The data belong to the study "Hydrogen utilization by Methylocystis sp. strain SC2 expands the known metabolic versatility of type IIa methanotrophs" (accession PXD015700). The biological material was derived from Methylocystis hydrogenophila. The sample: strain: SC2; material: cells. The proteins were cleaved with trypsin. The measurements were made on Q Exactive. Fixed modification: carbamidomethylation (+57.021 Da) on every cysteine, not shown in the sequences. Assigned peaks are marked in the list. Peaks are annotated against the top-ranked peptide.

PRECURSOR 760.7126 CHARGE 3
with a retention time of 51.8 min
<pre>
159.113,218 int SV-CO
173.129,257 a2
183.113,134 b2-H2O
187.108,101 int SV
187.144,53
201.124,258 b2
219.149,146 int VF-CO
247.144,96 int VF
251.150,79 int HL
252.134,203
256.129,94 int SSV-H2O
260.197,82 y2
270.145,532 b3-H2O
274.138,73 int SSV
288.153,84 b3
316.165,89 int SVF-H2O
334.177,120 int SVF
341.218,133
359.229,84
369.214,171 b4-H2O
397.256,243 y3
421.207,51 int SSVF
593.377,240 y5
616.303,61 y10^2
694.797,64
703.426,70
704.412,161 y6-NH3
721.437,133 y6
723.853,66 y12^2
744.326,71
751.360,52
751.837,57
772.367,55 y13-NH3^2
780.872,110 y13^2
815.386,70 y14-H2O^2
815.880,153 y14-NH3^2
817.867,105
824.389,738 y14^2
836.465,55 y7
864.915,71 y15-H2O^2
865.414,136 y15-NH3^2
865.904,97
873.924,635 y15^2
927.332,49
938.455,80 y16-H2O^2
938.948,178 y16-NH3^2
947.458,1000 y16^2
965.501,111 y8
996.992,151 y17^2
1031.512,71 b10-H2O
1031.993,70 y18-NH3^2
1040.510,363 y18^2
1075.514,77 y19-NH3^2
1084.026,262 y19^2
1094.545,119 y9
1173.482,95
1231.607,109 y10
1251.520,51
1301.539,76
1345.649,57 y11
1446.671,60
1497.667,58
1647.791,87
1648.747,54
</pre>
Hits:
#1 LSSVFVSNTNHEEDQPVHLK (99%)
PTMs: none | Intensity explained: 84% | Bond coverage: 17 of 19 | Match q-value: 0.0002 | Neutral mass: 2279.116 Da | Order taken from the database: P16-V17, L19-K20